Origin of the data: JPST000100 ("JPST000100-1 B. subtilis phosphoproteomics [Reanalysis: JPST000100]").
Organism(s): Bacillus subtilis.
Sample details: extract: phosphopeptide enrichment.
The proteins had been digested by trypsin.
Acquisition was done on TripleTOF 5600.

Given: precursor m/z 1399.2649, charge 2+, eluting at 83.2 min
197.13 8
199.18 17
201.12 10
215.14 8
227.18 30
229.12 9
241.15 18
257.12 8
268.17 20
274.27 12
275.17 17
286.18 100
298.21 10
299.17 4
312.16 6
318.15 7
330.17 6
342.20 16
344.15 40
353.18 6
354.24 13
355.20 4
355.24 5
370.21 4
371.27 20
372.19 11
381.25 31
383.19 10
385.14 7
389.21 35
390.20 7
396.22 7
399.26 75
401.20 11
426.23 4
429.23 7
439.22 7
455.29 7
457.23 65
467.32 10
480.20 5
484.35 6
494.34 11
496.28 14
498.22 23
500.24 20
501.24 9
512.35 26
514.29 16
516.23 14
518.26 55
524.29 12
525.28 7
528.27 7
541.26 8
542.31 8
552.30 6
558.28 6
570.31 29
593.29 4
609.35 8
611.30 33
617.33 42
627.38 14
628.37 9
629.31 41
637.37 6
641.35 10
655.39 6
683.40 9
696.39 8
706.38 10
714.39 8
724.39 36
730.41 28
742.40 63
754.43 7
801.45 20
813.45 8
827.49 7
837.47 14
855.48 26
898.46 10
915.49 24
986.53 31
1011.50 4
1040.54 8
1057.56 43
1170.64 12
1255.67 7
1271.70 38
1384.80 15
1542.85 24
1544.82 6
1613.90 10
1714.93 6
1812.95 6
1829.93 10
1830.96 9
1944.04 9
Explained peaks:
197.13	internal-TI-H2O
199.18	internal-IL-CO
201.12	y2-NH3
215.14	internal-TI
227.18	internal-IL
229.12	internal-ID
257.12	internal-AAN
268.17	b3-H2O
275.17	y3
286.18	b3
298.21	internal-AIL
299.17	internal-NAL
312.16	internal-IDT-H2O
330.17	internal-IDT
342.20	internal-LID
344.15	internal-IDD
370.21	internal-LAAN
371.27	a4
372.19	y4-NH3
381.25	b4-H2O
389.21	y4
399.26	b4
401.20	internal-IDTA
455.29	internal-ILID
457.23	internal-LIDD
484.35	a5
494.34	b5-H2O
500.24	y5-H2O
501.24	y5-NH3
512.35	b5
518.26	y5
609.35	b6-H2O
617.33	y6
627.38	b6
724.39	b7-H2O
730.41	y7
742.40	b7
801.45	y8
827.49	a8
837.47	b8-H2O
855.48	b8
898.46	y9-NH3
915.49	y9
986.53	y10
1040.54	y11-NH3
1057.56	y11
1170.64	y12
1255.67	b12
1271.70	y13
1384.80	y14
1542.85	y16
1613.90	y17
1714.93	y18
1812.95	y19-NH3
Best hit: TAILIDDIIDTAGTITLAANALVENGAK
Match confidence: 0.99
Mods: none | Chemical formula: C122H209N31O43 | Theoretical neutral mass: 2796.5121 Da | Share of listed intensity explained: 71% | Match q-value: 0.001 | Observed mass: 2796.515 Da